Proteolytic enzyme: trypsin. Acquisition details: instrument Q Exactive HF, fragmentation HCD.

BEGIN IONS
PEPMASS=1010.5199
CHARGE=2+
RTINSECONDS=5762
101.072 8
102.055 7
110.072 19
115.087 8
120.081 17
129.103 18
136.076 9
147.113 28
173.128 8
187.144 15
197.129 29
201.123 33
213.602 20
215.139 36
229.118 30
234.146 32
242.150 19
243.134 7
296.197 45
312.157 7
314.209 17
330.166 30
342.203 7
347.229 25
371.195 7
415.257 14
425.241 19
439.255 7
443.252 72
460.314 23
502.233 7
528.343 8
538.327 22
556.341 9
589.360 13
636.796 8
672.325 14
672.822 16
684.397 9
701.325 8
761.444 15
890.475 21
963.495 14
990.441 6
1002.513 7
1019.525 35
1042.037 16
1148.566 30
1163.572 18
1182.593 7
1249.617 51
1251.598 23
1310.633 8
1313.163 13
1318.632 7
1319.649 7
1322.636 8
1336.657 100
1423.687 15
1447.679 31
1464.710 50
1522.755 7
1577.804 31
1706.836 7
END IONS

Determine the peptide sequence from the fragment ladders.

The 2+ precursor ion, m/z 1010.5199, has neutral mass 2019.025 Da.

Series: y; read from: C-terminus; start: water plus a proton (19.018):
y1 147.113: +128.095 = K
y2 234.146: +87.033 = S
y3 347.229: +113.083 = L/I
y4 460.314: +113.085 = L/I
y5 589.360: +129.046 = E
y7 761.444: +172.084 = a gap (could be A + T, in either order)
y8 890.475: +129.031 = E
y9 1019.525: +129.050 = E
y10 1148.566: +129.041 = E
y11 1249.617: +101.051 = T
y12 1336.657: +87.040 = S
y13 1464.710: +128.053 = Q
y14 1577.804: +113.094 = L/I
y15 1706.836: +129.032 = E
From the end of the y ladder to the whole peptide (MH+): 313.20 = an unassigned stretch

Beginning at a proton (1.007), read the b ions from the N-terminus:
b2 215.139: +214.132 = a gap (could be L/I + T, in either order)
b3 314.209: +99.070 = V
b4 443.252: +129.043 = E
b5 556.341: +113.089 = L/I
b6 684.397: +128.056 = Q

These steps get as far as [gap 214.132]VELQSTEEE[gap 172.084]ELLSK, leaving the gaps open. Mass does not tell L from I, so L stands for either.

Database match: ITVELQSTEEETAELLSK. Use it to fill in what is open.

214.132 = IT (calculated 214.132)
172.084 = TA (calculated 172.085)
The whole peptide comes to 2019.026 Da, against 2019.025 measured.

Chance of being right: 0.99
Peak assignments: 147.113 [y1], 234.146 [y2], 347.229 [y3], 460.314 [y4], 589.360 [y5], 761.444 [y7], 890.475 [y8], 1019.525 [y9], 1148.566 [y10], 1249.617 [y11], 1336.657 [y12], 1464.710 [y13], 1577.804 [y14], 1706.836 [y15], 215.139 [b2], 314.209 [b3], 443.252 [b4], 556.341 [b5], 684.397 [b6], 129.103 [y1-H2O], 1002.513 [y9-NH3], 1318.632 [y12-H2O], 1447.679 [y13-NH3], 197.129 [b2-H2O], 296.197 [b3-H2O], 425.241 [b4-H2O], 538.327 [b5-H2O], 187.144 [a2], 415.257 [a4], 528.343 [a5], 173.128 [internal-TV-CO], 201.123 [internal-TV], 229.118 [internal-VE], 242.150 [internal-LQ], 243.134 [internal-EL], 312.157 [internal-TVE-H2O], 330.166 [internal-TVE], 342.203 [internal-VEL], 371.195 [internal-ELQ], 101.072 [immonium Q], 102.055 [immonium E]